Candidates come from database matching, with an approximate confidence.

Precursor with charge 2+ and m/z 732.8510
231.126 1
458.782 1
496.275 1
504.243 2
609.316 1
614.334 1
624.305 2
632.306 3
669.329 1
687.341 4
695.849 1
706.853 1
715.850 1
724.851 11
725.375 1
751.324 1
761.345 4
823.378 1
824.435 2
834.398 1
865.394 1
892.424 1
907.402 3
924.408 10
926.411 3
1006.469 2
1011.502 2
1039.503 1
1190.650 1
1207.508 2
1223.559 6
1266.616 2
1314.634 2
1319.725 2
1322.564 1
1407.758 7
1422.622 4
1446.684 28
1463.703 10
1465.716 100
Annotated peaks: 504.243 y(4) | 632.306 y(5) | 687.341 b(6)-NH3 | 761.345 y(6) | 924.408 y(7) | 1223.559 y(10)
Sequences that fit:
#1 QIGEIYEQQDNK: probable, 90%
Molecular formula: C62H97N17O24
Calculated mass: 1463.6892 Da
Backbone bonds with an ion: 5 of 11

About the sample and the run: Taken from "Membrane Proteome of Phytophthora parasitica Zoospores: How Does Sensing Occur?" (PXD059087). The sample analysed here came from Phytophthora nicotianae. Proteins were digested with trypsin. Instrument used: timsTOF Pro.